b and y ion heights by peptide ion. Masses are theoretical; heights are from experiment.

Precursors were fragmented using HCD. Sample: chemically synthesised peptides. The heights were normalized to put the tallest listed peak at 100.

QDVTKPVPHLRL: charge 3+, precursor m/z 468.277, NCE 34
> m/z=132.102, intensity=7, ion=y1
> m/z=244.093, intensity=8, ion=b2
> m/z=269.677, intensity=13, ion=y4++
> m/z=288.203, intensity=8, ion=y2
> m/z=318.203, intensity=49, ion=y5++
> m/z=343.161, intensity=2, ion=b3
> m/z=367.737, intensity=1, ion=y6++
> m/z=401.287, intensity=21, ion=y3
> m/z=416.264, intensity=9, ion=y7++
> m/z=444.209, intensity=1, ion=b4
> m/z=480.311, intensity=7, ion=y8++
> m/z=530.835, intensity=3, ion=y9++
> m/z=538.346, intensity=31, ion=y4
> m/z=635.399, intensity=100, ion=y5
> m/z=637.883, intensity=1, ion=y11++
> m/z=734.467, intensity=5, ion=y6
> m/z=831.520, intensity=45, ion=y7

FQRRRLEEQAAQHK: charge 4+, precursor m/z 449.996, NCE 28
> m/z=147.113, intensity=50, ion=y1
> m/z=372.540, intensity=38, ion=b8+++
> m/z=415.227, intensity=25, ion=b9+++
> m/z=438.906, intensity=25, ion=b10+++
> m/z=462.585, intensity=25, ion=b11+++
> m/z=483.267, intensity=25, ion=y4
> m/z=505.271, intensity=75, ion=b12+++
> m/z=550.957, intensity=38, ion=b13+++
> m/z=558.307, intensity=25, ion=b8++
> m/z=693.373, intensity=38, ion=b11++
> m/z=757.403, intensity=100, ion=b12++

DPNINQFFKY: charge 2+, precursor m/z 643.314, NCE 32
> m/z=182.081, intensity=100, ion=y1
> m/z=213.087, intensity=37, ion=b2
> m/z=310.176, intensity=69, ion=y2
> m/z=327.130, intensity=59, ion=b3
> m/z=440.214, intensity=22, ion=b4
> m/z=457.245, intensity=39, ion=y3
> m/z=554.257, intensity=12, ion=b5
> m/z=585.801, intensity=10, ion=y9++
> m/z=604.313, intensity=22, ion=y4
> m/z=732.372, intensity=22, ion=y5
> m/z=829.384, intensity=22, ion=b7
> m/z=846.414, intensity=60, ion=y6
> m/z=959.499, intensity=22, ion=y7
> m/z=1073.542, intensity=24, ion=y8

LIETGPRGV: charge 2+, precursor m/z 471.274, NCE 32
> m/z=227.175, intensity=16, ion=b2
> m/z=356.218, intensity=2, ion=b3
> m/z=428.262, intensity=6, ion=y4
> m/z=485.283, intensity=18, ion=y5
> m/z=586.331, intensity=39, ion=y6
> m/z=715.373, intensity=100, ion=y7
> m/z=828.457, intensity=11, ion=y8

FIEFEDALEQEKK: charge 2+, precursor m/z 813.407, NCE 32
> m/z=147.113, intensity=11, ion=y1
> m/z=261.160, intensity=100, ion=b2
> m/z=275.208, intensity=23, ion=y2
> m/z=390.202, intensity=54, ion=b3
> m/z=404.250, intensity=12, ion=y3
> m/z=423.240, intensity=3, ion=y7++
> m/z=480.753, intensity=3, ion=y8++
> m/z=532.309, intensity=26, ion=y4
> m/z=537.271, intensity=6, ion=b4
> m/z=545.275, intensity=5, ion=y9++
> m/z=618.809, intensity=16, ion=y10++
> m/z=661.352, intensity=35, ion=y5
> m/z=666.313, intensity=3, ion=b5
> m/z=683.330, intensity=23, ion=y11++
> m/z=739.872, intensity=10, ion=y12++
> m/z=774.436, intensity=27, ion=y6
> m/z=781.340, intensity=3, ion=b6
> m/z=845.473, intensity=44, ion=y7
> m/z=852.377, intensity=4, ion=b7
> m/z=960.500, intensity=59, ion=y8
> m/z=965.461, intensity=1, ion=b8
> m/z=1089.542, intensity=50, ion=y9
> m/z=1236.611, intensity=66, ion=y10
> m/z=1365.653, intensity=80, ion=y11
> m/z=1478.737, intensity=3, ion=y12

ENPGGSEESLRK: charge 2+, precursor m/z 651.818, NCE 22
> m/z=147.113, intensity=1, ion=y1
> m/z=244.093, intensity=9, ion=b2
> m/z=398.167, intensity=1, ion=b4
> m/z=503.330, intensity=2, ion=y4
> m/z=530.275, intensity=100, ion=y10++
> m/z=578.765, intensity=1, ion=b11++
> m/z=587.297, intensity=9, ion=y11++
> m/z=632.373, intensity=2, ion=y5
> m/z=761.415, intensity=1, ion=y6
> m/z=848.447, intensity=2, ion=y7
> m/z=905.469, intensity=2, ion=y8
> m/z=962.490, intensity=2, ion=y9
> m/z=1059.543, intensity=12, ion=y10

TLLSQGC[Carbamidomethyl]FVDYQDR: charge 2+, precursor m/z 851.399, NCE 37
> m/z=175.119, intensity=60, ion=y1
> m/z=215.139, intensity=100, ion=b2
> m/z=290.146, intensity=13, ion=y2
> m/z=328.223, intensity=11, ion=b3
> m/z=415.255, intensity=3, ion=b4
> m/z=418.204, intensity=13, ion=y3
> m/z=581.268, intensity=95, ion=y4
> m/z=696.295, intensity=38, ion=y5
> m/z=795.363, intensity=23, ion=y6
> m/z=942.432, intensity=27, ion=y7
> m/z=1102.462, intensity=16, ion=y8
> m/z=1159.484, intensity=56, ion=y9
> m/z=1287.542, intensity=11, ion=y10
> m/z=1374.574, intensity=33, ion=y11
> m/z=1487.658, intensity=10, ion=y12

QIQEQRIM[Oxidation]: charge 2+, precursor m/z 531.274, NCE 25
> m/z=166.053, intensity=100, ion=y1
> m/z=242.150, intensity=16, ion=b2
> m/z=279.137, intensity=11, ion=y2
> m/z=410.703, intensity=11, ion=y6++
> m/z=435.238, intensity=16, ion=y3
> m/z=563.297, intensity=21, ion=y4
> m/z=692.340, intensity=37, ion=y5
> m/z=820.398, intensity=47, ion=y6

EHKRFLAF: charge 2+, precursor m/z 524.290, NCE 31
> m/z=166.086, intensity=89, ion=y1
> m/z=237.123, intensity=35, ion=y2
> m/z=267.109, intensity=81, ion=b2
> m/z=406.232, intensity=15, ion=b6++
> m/z=441.751, intensity=40, ion=b7++
> m/z=459.769, intensity=59, ion=y7++
> m/z=653.377, intensity=39, ion=y5
> m/z=781.472, intensity=100, ion=y6
> m/z=811.457, intensity=14, ion=b6
> m/z=882.494, intensity=16, ion=b7